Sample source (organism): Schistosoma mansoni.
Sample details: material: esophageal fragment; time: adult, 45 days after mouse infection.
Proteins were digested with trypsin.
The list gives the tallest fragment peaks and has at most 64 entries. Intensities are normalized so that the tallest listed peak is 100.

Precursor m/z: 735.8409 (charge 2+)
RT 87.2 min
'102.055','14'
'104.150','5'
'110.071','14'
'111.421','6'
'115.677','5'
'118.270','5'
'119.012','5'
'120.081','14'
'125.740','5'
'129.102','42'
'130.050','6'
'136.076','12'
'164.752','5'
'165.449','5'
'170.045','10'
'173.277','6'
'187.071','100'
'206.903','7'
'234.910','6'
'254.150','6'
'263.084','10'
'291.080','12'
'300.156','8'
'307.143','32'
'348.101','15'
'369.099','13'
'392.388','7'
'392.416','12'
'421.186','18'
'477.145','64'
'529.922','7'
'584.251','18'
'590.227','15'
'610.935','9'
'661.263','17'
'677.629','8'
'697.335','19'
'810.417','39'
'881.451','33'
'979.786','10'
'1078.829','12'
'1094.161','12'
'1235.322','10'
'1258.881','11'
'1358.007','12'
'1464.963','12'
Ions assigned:
307.14,y2
421.19,y3
584.25,y4
697.34,y5
810.42,y6
881.45,y7
291.08,b2
348.10,b3
477.15,b4
590.23,b5
661.26,b6
129.10,y1-H2O
263.08,a2
187.07,GE internal
300.16,GEL internal
102.06,E immonium
120.08,F immonium
136.08,Y immonium
Best hit: C[Pyro-carbamidomethyl]FGELALLYNC[Carbamidomethyl]K
P(correct): 0.75
Not ruled out: another sequence or form (prob. 0.25)